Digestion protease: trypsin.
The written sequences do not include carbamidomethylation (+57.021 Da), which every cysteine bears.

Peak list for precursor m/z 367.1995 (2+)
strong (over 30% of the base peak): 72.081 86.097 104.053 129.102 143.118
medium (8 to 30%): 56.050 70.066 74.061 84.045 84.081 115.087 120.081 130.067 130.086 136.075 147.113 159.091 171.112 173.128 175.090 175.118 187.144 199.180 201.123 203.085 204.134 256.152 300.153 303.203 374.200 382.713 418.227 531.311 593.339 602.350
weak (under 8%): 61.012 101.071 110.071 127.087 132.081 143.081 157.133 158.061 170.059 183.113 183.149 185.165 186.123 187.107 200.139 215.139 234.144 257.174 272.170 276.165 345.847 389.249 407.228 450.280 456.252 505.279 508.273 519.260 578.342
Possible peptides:
  MALDVGK 0.90
  MADVIGK 0.05
The fragments do not clearly separate these candidates.
Modified residues: none
Explained intensity: 50%
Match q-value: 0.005
Measured neutral mass: 732.384 Da
Stretches of unproven order: none
Peak annotations under the best match: 147.113 (y(1) +K), 204.134 (y(2) +G), 303.203 (y(3) +V), 418.227 (y(4) +D), 531.311 (y(5) +L), 602.350 (y(6) +A), 203.085 (b(2) +MA), 129.102 (y(1)-18), 130.086 (y(1)-17), 186.123 (y(2)-18), 187.107 (y(2)-17), 175.090 (a(2)), 300.153 (int(ALD)), 72.081 (imm. V), 84.081 (imm. K-17), 86.097 (imm. L/I), 104.053 (imm. M)